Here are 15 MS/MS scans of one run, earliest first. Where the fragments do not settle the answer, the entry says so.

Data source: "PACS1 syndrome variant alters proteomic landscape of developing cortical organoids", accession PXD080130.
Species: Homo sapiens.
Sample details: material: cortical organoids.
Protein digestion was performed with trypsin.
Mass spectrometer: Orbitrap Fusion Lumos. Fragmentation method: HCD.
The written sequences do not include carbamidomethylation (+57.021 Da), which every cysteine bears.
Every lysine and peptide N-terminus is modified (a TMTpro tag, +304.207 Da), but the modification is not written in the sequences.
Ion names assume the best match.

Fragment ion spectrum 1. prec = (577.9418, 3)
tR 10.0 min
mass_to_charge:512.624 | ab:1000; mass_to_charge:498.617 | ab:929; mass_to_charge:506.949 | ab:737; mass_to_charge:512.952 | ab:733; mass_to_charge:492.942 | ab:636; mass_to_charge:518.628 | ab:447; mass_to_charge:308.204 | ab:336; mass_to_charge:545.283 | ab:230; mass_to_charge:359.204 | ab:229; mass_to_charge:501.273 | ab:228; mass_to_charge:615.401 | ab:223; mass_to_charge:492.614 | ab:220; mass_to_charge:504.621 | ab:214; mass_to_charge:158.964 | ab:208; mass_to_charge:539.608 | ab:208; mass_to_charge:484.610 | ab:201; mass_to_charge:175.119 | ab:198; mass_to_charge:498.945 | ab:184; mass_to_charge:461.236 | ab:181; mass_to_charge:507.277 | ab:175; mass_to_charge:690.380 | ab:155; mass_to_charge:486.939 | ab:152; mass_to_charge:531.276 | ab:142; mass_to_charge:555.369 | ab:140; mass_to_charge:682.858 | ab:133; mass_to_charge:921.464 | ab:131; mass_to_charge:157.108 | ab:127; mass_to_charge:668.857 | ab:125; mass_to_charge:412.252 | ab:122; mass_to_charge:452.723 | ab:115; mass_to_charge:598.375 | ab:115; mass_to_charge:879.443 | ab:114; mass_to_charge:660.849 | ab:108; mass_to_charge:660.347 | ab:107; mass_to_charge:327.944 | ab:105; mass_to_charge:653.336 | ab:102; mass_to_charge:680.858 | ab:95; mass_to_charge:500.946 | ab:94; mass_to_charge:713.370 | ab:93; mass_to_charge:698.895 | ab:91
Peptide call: not identified

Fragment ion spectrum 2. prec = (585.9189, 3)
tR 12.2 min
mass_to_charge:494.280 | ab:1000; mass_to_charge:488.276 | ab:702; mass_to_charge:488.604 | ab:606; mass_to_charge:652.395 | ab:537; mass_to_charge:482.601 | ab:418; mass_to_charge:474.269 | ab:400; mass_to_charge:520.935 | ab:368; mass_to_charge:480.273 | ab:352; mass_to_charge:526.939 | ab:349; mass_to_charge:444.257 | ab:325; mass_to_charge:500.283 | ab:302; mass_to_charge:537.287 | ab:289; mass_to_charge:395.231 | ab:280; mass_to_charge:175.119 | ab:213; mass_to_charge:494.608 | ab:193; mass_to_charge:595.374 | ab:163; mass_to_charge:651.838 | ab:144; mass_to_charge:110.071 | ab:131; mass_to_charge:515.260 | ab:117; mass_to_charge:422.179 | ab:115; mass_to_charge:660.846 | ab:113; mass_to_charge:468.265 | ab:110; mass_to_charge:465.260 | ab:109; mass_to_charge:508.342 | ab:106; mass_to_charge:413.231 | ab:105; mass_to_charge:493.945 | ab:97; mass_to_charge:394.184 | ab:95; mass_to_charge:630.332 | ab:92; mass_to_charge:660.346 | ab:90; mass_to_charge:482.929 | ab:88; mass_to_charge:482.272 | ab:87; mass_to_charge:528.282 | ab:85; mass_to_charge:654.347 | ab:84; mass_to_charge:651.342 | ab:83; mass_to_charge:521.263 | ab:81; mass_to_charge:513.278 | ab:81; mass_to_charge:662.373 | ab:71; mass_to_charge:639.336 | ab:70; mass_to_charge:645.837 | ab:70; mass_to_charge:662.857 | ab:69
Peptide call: unknown

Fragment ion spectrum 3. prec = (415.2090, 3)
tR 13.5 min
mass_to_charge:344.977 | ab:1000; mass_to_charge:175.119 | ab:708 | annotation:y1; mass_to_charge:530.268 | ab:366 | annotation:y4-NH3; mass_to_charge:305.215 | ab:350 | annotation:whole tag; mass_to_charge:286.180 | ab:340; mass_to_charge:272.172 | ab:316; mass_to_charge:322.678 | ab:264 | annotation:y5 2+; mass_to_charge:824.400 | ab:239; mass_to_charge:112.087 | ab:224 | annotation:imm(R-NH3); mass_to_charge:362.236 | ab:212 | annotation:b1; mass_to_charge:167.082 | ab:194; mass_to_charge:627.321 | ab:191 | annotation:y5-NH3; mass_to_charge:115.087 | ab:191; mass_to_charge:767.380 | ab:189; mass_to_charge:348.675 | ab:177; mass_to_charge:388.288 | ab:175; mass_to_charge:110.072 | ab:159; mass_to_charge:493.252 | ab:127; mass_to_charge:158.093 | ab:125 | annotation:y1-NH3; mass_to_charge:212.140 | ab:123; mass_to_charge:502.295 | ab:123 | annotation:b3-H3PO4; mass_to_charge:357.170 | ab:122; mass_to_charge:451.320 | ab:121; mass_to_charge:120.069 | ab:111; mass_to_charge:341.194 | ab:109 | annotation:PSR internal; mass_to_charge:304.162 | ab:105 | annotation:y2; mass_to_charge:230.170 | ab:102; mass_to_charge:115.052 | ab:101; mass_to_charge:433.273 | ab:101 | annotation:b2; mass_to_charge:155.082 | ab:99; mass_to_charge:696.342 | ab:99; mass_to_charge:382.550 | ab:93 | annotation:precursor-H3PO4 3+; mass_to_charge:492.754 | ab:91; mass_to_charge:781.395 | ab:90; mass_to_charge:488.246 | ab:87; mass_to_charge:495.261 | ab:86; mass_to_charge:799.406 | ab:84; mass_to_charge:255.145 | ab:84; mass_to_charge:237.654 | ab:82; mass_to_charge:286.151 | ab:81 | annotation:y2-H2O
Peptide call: GAS[Phospho]PSRER
Assignment confidence: 90%
PTMs: phosphorylation on S3 | Calculated mass: 1242.6043 Da | Share of listed intensity explained: 40% | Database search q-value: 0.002 | Source protein: Zinc finger protein 324A (ZNF324, O75467) | Residues: 127-134 | Order not fixed by the main ion series: P4-R6

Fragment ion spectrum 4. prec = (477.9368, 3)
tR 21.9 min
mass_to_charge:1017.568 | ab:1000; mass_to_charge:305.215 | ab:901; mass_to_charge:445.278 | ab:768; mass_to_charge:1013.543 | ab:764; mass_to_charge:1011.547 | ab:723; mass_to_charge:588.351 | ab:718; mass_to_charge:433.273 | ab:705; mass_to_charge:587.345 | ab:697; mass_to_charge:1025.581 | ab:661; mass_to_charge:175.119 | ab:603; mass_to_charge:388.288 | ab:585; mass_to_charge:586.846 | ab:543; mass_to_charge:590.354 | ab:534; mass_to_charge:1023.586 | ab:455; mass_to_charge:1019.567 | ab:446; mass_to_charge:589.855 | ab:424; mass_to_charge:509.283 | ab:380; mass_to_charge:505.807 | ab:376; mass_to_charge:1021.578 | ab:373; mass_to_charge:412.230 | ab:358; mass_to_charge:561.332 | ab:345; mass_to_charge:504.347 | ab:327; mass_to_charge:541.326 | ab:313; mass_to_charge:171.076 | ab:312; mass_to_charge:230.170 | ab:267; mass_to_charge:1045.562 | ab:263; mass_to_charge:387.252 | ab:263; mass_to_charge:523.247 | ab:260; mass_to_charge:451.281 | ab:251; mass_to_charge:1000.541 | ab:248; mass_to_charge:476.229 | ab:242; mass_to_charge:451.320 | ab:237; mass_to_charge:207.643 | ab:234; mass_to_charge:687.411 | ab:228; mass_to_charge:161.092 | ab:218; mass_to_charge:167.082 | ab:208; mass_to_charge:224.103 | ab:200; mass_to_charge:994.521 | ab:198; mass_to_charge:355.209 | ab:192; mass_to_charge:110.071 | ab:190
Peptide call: unidentified

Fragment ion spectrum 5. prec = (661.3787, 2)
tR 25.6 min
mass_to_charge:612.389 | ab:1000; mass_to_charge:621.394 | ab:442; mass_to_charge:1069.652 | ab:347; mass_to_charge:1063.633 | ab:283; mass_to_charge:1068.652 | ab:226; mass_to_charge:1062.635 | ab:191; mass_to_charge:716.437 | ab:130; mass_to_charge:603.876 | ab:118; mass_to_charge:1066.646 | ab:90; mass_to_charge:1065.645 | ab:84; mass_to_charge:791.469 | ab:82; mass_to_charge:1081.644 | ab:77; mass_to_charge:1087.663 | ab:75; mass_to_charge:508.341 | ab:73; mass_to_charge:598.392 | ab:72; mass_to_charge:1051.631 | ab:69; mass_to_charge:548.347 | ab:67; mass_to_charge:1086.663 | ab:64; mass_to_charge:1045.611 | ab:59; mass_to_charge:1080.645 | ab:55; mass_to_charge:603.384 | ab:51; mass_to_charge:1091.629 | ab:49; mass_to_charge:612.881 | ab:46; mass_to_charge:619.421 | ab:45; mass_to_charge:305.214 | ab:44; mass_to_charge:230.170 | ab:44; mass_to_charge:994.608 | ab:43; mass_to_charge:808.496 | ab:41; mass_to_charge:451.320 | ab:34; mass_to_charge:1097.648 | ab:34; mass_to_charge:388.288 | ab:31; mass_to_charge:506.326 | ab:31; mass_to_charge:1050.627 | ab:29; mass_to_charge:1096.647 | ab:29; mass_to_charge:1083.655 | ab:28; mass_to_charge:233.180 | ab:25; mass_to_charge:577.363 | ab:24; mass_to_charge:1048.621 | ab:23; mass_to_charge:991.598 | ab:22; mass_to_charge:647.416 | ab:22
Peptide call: unknown

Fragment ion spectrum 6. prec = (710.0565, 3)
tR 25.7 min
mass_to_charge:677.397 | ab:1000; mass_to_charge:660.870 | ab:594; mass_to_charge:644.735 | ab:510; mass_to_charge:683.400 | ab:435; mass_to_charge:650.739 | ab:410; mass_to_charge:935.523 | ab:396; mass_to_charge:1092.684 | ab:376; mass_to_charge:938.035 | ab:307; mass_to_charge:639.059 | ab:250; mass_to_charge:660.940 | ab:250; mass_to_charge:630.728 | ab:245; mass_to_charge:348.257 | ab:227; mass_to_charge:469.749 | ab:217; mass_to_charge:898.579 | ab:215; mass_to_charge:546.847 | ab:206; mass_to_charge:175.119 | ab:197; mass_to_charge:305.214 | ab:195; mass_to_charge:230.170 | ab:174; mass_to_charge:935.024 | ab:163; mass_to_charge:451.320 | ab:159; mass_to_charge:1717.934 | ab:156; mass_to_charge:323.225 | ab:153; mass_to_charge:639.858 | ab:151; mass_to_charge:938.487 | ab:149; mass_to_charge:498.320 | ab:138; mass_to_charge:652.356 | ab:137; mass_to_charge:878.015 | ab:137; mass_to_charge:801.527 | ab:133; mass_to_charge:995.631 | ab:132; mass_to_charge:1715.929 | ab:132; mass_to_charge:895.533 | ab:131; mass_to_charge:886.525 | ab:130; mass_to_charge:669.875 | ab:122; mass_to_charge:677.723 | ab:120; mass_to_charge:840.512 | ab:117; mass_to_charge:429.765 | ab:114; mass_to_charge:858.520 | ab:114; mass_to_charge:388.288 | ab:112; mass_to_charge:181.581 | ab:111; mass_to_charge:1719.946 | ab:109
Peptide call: unidentified

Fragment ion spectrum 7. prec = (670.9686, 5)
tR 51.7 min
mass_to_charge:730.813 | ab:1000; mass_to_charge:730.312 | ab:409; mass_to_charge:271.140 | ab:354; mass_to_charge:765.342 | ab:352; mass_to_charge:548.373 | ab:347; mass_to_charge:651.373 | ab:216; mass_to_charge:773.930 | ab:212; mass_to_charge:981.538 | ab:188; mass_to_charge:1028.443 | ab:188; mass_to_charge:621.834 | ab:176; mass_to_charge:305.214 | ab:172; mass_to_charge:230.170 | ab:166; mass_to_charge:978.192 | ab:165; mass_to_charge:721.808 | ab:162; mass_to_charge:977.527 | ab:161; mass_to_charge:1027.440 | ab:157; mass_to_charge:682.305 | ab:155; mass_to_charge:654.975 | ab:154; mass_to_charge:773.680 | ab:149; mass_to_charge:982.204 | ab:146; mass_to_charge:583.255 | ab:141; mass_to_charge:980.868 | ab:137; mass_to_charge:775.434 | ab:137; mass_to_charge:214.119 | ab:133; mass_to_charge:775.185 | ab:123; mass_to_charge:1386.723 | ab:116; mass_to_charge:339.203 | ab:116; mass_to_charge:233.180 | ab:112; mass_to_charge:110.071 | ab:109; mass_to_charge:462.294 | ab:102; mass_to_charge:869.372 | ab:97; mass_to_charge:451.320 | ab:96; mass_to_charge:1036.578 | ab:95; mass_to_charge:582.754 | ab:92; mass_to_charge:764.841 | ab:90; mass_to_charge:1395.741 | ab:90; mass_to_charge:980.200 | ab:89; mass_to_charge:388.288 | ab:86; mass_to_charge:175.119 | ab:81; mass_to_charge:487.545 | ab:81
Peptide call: no reliable match

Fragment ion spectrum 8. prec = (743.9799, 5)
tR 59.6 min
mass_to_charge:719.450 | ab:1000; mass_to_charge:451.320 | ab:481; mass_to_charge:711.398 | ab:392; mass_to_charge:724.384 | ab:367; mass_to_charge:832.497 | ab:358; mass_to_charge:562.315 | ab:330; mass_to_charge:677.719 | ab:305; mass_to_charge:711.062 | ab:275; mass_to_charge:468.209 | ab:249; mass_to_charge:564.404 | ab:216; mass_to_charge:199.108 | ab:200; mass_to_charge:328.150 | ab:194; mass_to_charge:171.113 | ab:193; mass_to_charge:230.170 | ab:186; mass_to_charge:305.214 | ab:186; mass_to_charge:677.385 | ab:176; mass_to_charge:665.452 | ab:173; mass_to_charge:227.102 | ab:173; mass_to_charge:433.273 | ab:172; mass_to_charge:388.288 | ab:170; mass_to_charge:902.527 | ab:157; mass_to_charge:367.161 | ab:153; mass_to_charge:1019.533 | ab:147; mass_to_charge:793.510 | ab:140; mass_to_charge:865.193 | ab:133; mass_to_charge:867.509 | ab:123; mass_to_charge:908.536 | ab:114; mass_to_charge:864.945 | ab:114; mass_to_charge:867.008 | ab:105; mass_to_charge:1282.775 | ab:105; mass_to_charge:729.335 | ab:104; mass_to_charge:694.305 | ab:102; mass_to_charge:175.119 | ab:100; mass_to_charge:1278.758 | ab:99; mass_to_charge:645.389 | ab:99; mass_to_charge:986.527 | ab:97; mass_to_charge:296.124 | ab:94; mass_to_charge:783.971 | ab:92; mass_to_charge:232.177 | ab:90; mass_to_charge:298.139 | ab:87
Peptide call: none found

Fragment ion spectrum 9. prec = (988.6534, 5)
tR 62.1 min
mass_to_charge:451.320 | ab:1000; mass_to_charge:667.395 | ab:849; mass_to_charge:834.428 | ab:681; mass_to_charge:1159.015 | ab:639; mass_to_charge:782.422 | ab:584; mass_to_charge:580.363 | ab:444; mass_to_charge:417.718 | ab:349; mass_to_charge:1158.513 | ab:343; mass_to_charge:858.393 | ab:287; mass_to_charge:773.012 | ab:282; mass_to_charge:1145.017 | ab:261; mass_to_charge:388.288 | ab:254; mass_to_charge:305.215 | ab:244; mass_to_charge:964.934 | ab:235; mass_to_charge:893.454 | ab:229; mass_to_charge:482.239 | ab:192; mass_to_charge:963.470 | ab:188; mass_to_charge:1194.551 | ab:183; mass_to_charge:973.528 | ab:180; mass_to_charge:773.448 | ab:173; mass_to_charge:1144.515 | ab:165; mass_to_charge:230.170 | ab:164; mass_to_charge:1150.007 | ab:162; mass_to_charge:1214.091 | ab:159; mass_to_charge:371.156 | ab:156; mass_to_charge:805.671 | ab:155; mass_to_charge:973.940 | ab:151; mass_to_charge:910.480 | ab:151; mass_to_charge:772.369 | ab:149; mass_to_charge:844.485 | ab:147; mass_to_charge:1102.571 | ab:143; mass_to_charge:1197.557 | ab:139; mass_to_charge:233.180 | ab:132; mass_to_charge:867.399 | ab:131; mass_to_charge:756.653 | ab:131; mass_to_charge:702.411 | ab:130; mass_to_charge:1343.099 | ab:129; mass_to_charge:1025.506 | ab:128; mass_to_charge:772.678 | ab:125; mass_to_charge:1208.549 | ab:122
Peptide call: none found

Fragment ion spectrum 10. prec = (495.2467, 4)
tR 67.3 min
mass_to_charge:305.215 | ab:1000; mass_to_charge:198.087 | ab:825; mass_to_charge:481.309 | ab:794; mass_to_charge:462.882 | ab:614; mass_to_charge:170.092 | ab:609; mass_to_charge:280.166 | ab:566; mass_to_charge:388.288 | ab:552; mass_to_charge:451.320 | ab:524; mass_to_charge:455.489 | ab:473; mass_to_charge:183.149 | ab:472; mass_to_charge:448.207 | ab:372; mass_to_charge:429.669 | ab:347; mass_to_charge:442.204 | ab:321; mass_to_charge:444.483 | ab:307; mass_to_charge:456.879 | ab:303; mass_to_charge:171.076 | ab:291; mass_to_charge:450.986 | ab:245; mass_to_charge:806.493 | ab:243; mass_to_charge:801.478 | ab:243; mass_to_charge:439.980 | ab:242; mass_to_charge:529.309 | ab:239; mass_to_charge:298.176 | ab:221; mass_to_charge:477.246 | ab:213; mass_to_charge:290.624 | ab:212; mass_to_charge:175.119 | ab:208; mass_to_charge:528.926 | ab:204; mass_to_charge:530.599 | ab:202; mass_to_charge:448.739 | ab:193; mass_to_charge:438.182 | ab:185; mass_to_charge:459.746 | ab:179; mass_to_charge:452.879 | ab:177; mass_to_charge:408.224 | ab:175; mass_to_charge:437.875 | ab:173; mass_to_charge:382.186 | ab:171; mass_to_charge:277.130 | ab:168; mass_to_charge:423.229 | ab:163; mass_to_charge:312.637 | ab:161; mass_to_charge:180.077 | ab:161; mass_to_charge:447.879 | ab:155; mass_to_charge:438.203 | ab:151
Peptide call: no confident match

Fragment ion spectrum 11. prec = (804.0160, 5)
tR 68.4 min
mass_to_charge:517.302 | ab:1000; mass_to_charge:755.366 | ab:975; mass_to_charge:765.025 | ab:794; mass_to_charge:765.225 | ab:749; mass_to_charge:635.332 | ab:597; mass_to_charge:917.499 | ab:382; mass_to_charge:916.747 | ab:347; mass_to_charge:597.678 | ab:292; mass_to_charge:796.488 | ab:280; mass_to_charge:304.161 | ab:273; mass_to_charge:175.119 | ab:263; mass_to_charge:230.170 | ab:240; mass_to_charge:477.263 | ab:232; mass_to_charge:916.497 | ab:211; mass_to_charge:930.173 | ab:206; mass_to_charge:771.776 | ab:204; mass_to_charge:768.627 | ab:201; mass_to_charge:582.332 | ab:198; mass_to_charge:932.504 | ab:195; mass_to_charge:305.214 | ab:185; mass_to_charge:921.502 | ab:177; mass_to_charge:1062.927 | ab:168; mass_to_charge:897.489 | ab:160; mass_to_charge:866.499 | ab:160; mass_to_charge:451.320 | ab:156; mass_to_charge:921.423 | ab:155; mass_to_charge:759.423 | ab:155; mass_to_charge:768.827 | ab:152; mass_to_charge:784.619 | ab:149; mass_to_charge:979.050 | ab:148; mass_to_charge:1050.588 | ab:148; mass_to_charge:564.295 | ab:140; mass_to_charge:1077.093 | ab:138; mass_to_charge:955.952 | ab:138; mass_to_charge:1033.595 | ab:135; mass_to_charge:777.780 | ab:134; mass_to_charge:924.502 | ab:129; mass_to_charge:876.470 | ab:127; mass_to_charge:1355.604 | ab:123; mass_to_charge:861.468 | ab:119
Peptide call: no confident match

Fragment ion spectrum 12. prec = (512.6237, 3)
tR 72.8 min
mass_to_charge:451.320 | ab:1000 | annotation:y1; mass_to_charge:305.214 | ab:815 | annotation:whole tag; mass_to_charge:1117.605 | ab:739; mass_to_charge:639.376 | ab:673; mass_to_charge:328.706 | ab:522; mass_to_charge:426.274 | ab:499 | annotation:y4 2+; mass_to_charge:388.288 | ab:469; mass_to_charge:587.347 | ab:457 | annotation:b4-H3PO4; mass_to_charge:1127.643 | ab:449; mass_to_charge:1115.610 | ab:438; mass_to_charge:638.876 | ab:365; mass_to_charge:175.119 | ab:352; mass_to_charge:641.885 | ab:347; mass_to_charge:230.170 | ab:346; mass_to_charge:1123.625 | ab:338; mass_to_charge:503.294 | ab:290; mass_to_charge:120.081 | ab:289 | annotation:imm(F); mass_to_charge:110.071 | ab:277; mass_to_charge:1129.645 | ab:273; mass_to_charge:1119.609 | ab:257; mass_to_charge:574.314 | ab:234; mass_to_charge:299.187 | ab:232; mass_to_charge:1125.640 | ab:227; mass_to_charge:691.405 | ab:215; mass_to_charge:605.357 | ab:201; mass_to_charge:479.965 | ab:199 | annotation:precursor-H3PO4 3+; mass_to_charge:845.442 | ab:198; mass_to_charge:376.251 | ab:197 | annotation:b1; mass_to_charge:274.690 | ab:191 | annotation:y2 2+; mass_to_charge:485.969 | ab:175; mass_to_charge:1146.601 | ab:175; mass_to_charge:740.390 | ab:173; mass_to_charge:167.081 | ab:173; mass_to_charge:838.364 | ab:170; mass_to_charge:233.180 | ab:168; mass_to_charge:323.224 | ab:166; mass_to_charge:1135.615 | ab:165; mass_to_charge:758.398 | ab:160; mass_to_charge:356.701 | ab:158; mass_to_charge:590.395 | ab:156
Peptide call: AAGT[Phospho]RFPK
Assignment confidence: 50%

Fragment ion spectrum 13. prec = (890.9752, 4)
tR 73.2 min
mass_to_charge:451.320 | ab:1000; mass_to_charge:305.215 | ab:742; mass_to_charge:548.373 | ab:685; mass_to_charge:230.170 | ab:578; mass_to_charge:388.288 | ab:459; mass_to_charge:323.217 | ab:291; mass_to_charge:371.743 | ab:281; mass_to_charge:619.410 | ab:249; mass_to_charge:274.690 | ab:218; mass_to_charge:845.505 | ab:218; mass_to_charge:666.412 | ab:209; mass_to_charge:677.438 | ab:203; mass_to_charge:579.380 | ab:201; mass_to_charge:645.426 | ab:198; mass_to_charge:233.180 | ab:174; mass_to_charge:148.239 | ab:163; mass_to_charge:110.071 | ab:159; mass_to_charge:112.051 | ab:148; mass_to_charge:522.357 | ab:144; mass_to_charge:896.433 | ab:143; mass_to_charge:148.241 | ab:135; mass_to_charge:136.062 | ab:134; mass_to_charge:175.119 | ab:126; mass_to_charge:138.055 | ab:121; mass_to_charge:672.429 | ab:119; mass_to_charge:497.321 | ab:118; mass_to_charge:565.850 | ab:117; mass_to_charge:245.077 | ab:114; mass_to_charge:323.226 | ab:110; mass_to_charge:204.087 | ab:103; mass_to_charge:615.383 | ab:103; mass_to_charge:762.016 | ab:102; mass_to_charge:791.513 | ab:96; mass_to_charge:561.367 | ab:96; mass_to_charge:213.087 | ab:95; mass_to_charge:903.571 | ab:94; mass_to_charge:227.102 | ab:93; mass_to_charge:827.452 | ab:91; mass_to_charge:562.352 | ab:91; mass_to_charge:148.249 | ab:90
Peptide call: no confident match

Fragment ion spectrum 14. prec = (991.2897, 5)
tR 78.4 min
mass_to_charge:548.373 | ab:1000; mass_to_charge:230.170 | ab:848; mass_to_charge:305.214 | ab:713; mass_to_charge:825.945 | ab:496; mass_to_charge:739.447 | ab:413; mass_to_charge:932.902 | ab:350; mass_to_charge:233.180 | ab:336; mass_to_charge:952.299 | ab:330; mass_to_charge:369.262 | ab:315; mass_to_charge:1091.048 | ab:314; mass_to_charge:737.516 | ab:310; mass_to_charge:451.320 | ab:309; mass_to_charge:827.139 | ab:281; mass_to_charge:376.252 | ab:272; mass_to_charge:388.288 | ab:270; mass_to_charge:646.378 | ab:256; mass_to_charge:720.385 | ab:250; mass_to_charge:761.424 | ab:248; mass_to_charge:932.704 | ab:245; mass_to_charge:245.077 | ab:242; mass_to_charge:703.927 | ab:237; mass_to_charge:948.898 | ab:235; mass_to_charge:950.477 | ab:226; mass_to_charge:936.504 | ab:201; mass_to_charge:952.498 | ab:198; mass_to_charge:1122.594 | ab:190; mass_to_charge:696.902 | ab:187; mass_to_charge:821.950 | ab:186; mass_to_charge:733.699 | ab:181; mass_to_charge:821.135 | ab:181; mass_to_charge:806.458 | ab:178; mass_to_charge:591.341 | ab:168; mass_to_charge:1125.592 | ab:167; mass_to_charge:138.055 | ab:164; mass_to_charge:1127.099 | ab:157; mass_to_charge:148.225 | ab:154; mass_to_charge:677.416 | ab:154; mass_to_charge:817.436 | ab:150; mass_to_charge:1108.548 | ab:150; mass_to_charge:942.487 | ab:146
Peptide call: unidentified

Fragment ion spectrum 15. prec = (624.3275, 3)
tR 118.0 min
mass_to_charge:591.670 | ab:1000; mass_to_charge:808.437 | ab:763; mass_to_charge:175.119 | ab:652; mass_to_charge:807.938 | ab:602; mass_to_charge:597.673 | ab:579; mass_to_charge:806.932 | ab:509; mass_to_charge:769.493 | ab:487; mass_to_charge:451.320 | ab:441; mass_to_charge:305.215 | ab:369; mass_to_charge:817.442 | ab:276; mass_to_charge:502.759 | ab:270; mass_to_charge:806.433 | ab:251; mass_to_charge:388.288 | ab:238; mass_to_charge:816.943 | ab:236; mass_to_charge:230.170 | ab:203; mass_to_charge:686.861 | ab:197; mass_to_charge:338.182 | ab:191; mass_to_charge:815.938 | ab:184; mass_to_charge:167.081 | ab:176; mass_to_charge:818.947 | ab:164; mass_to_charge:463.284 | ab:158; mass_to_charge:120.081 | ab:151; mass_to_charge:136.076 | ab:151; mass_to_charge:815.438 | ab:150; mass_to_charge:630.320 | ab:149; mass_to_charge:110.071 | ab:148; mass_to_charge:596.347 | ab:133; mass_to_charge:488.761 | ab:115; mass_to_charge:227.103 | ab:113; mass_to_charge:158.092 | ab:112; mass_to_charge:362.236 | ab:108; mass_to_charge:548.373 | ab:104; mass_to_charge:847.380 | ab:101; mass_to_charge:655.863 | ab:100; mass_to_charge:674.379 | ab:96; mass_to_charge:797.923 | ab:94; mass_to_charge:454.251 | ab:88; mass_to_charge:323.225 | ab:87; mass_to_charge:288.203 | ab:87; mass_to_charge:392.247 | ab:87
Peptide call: unknown